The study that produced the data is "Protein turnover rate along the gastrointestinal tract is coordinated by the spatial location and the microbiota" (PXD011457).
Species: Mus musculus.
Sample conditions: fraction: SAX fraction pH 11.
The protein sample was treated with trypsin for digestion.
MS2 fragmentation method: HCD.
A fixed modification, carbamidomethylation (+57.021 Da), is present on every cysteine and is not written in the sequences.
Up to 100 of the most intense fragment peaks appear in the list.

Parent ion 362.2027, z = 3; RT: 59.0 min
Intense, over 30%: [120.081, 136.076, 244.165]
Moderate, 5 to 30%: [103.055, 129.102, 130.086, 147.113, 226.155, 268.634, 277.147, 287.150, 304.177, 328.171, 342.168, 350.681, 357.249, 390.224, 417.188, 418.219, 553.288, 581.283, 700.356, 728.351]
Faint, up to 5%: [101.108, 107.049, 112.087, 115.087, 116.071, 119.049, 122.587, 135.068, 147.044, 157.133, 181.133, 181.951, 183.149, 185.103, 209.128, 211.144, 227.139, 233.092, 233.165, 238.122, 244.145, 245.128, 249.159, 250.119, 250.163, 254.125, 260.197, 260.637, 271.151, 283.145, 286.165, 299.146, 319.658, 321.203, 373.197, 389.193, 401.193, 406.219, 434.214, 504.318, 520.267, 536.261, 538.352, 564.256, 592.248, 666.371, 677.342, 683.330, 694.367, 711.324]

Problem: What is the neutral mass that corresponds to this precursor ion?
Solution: The calculation (m/z − 1.00728) × 3 returns 1083.586 Da.

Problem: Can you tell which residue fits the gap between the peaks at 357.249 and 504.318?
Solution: Spacing 147.069 -> phenylalanine (F), residue mass 147.068.

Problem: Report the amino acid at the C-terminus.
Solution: Lysine, i.e. K.

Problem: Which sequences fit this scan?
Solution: FRNYFIPK
Chance of being right: 0.99

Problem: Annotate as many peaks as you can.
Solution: 120.081 -> Imm-F, 244.165 -> y2, 136.076 -> Imm-Y, 418.219 -> b3, 147.113 -> y1, 129.102 -> y1-H2O, 553.288 -> a4, 581.283 -> b4, 287.150 -> b2-NH3, 226.155 -> y2-H2O, 130.086 -> y1-NH3, 304.177 -> b2, 700.356 -> a5, 357.249 -> y3, 728.351 -> b5, 390.224 -> a3, 401.193 -> b3-NH3, 211.144 -> internal IP, 183.149 -> internal IP-CO, 101.108 -> Imm-K, 564.256 -> b4-NH3, 227.139 -> y2-NH3, 711.324 -> b5-NH3, 504.318 -> y4, 112.087 -> Imm-R-NH3, 271.151 -> internal RN, 286.165 -> b2-H2O, 434.214 -> internal RNY, 122.587 -> y2²⁺